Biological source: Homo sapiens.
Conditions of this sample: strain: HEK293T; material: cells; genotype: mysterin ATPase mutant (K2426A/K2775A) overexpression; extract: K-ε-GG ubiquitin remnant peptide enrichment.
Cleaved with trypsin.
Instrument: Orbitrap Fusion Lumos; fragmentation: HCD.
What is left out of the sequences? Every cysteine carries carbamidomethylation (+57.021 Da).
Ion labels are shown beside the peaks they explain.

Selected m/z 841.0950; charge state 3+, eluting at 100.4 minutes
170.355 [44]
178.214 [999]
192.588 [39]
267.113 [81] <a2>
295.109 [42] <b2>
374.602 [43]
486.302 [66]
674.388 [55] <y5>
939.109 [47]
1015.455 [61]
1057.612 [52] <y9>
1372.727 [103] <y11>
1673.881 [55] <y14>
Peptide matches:
- YMNSGPVVAMVWEGLNVVK[GG]TGR | 60%
- something else | 40%
Measured neutral mass: 2520.263 Da